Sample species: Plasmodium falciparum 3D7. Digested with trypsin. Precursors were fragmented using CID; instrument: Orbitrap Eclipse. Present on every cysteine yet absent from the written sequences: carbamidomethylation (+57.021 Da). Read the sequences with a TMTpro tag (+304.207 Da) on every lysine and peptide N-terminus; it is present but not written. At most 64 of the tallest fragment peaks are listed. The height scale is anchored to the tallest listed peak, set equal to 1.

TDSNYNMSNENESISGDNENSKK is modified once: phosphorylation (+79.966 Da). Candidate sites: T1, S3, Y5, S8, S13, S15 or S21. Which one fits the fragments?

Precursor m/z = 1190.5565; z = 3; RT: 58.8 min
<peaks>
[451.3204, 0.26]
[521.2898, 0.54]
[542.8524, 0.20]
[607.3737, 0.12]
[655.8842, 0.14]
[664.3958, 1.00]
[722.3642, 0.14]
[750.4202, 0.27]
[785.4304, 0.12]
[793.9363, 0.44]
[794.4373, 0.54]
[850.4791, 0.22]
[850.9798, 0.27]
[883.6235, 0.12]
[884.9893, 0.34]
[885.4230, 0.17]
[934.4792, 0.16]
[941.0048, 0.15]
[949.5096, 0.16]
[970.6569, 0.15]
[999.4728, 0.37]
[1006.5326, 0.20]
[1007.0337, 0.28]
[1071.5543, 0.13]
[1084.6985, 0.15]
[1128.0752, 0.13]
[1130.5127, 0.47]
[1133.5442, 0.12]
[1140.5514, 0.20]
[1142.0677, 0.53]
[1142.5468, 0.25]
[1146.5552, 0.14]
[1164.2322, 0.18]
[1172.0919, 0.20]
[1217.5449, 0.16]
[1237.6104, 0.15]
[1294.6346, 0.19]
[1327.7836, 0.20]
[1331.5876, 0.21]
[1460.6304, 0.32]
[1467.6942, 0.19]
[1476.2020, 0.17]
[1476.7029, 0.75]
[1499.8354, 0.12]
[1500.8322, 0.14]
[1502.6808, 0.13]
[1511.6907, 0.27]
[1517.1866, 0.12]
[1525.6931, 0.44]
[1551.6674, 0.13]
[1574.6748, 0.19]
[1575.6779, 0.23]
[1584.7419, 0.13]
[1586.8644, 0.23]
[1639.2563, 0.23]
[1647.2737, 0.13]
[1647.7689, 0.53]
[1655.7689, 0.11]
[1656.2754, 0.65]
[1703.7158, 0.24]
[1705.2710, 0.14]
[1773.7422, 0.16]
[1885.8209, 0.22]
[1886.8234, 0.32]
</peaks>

When tested against y9++ at 793.9363, y10++ at 850.4791 and y9 at 1586.8644, the placement at S13 holds and the placement at S15 does not. Modification at S13 explains b9 at 1331.5876, b10 at 1460.6304 and b12 at 1703.7158; modification at S8 does not. The ion evidence from b6 at 999.4728, b7 at 1130.5127 and b10 at 1460.6304 matches a modified S13 and not a modification on Y5. Modified at S13: TDSNYNMSNENES(+79.97)ISGDNENSKK.

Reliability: 0.99
Explained peaks:
451.3204 → y1
521.2898 → b2
542.8524 → y4++
607.3737 → y5++
655.8842 → y6-NH3++
664.3958 → y6++
722.3642 → b4
750.4202 → y8++
785.4304 → y9-NH3++
793.9363 → y9++
794.4373 → y9++ M+1
850.4791 → y10++
850.9798 → y10++ M+1
883.6235 → y2
884.9893 → y11-H3PO4++
885.4230 → b5
949.5096 → y12-H3PO4++
970.6569 → y3
999.4728 → b6
1006.5326 → y13-H3PO4++
1007.0337 → y13-H3PO4++ M+1
1084.6985 → y4
1128.0752 → y15-H3PO4++
1130.5127 → b7
1217.5449 → b8
1327.7836 → y6
1331.5876 → b9
1460.6304 → b10
1476.2020 → y21-H3PO4++
1499.8354 → y8
1500.8322 → y8 M+1
1551.6674 → b22-NH3++
1574.6748 → b11
1575.6779 → b11 M+1
1586.8644 → y9
1703.7158 → b12
1885.8209 → b14-H3PO4
1886.8234 → b14-H3PO4 M+1